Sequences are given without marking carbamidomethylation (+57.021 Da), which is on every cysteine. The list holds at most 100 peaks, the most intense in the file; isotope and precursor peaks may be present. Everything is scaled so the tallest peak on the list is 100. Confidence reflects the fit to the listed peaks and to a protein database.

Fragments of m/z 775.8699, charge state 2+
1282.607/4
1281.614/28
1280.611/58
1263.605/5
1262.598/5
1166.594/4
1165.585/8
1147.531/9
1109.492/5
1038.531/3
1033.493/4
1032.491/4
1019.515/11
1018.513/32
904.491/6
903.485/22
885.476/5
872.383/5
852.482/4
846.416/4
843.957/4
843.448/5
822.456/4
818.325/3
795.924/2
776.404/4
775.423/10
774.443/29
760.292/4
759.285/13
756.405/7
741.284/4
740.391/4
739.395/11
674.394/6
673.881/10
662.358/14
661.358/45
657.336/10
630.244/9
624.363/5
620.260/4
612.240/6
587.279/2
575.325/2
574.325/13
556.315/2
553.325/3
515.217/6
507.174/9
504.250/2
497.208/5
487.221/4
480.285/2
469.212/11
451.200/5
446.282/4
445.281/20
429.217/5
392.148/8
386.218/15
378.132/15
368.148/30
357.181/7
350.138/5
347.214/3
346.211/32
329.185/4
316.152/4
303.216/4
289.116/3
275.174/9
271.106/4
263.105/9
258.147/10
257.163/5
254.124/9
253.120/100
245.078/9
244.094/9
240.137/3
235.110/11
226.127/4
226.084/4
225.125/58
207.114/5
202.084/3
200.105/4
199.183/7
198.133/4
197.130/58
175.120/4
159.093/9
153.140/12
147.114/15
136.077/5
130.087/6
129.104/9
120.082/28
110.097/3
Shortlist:
#1 (+42.01)-LDDFDELSEVAQK - 0.99
Modified residues: acetylation on the N-terminus | Elemental formula: C67H103N15O27 | Calculated mass: 1549.7148 Da | Bonds covered: 10 of 12 | Protein's organism: Homo sapiens | Residues the ladder does not order: L1-D2, E6-L7
Peak annotations:
120.082  imm. F
129.104  y1-18
130.087  y1-17
147.114  y1
200.105  internal AQ
235.110  internal DF-28
245.078  internal DE
253.120  b2-18
254.124  b2-18+i
257.163  y2-18
258.147  y2-17
263.105  internal DF
275.174  y2
316.152  internal SEV
329.185  y3-17
346.211  y3
347.214  y3+i
368.148  b3-18
378.132  internal DDF
392.148  internal FDE
445.281  y4
446.282  y4+i
507.174  internal DFDE
515.217  b4-18
556.315  y5-18
574.325  y5
575.325  y5+i
630.244  b5-18
661.358  y6
662.358  y6+i
759.285  b6-18
760.292  b6-18+i
872.383  b7-18
885.476  y8-18
903.485  y8
904.491  y8+i
1018.513  y9
1019.515  y9+i
1165.585  y10
1166.594  y10+i
1262.598  y11-18
1263.605  y11-18+i
1280.611  y11
1281.614  y11+i
1282.607  y11+2i

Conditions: Species of origin: Homo sapiens. Proteolysis: trypsin. The method of fragmentation was HCD.